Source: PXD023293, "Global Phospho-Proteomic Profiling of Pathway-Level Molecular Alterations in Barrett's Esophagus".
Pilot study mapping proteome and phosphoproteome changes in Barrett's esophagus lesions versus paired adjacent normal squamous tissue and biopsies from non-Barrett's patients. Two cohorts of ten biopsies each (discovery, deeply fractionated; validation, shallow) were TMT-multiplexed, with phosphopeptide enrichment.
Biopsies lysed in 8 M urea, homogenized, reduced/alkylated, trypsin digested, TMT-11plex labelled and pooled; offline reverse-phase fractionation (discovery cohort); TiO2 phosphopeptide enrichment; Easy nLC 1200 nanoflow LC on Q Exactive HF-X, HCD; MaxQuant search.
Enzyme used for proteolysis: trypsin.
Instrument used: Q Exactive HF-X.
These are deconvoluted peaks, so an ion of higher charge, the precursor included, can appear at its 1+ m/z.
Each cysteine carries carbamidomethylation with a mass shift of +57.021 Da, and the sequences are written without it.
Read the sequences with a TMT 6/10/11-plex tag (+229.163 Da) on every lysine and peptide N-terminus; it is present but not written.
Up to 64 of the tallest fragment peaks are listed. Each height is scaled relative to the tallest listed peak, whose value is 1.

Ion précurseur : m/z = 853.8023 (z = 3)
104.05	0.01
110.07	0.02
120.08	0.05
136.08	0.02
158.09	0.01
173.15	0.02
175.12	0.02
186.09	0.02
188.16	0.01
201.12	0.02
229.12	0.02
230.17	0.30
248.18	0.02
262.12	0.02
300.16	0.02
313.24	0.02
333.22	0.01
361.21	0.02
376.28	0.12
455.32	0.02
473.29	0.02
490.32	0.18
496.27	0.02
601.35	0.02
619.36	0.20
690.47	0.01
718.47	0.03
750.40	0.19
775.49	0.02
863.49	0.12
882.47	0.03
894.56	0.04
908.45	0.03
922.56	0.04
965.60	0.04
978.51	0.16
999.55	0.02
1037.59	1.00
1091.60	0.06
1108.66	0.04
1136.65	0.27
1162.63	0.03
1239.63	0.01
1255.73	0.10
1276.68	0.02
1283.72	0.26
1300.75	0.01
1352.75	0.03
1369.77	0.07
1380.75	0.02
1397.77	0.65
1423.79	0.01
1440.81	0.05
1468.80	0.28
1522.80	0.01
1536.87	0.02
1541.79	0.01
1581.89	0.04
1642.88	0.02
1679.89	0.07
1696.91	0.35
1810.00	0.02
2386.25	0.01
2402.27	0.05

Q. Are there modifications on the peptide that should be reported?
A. No modification to report.

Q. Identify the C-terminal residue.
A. K, that is, lysine.

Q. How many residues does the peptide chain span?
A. A total of 16 residues.

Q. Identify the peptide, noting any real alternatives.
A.
1) MKGFDVFNALDLMENK | 99%

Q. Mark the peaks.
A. 1037.59 [b5], 1397.77 [b8], 1696.91 [b11], 230.17 [whole tag], 1468.80 [b9], 1136.65 [b6], 1283.72 [b7], 619.36 [y3], 750.40 [y4], 490.32 [y2], 978.51 [y6], 863.49 [y5], 376.28 [y1], 1255.73 [a7], 1369.77 [a8], 1679.89 [b11-NH3], 1091.60 [y7], 120.08 [F immonium], 1440.81 [a9], 894.56 [a4], 1581.89 [b10], 922.56 [b4], 1108.66 [a6], 1162.63 [y8], 718.47 [b2], 361.21 [b1], 601.35 [y3-H2O], 1276.68 [y9], 229.12 [int. LD], 473.29 [y2-NH3], 1810.00 [b12], 775.49 [b3], 300.16 [int. ALD], 186.09 [int. NA], 262.12 [int. FN], 201.12 [int. LD-CO], 690.47 [a2], 333.22 [a1], 158.09 [int. NA-CO], 104.05 [M immonium]

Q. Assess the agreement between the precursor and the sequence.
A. With a calculated m/z of 853.8021, the error comes to +0.2 ppm.

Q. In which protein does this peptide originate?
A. Glycylpeptide N-tetradecanoyltransferase 1 (NMT1, P30419), residues 444 to 459.

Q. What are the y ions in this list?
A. y1, y2, y3, y4, y5, y6, y7, y8 and y9.

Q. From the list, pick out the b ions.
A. b1, b2, b3, b4, b5, b6, b7, b8, b9, b10, b11 and b12.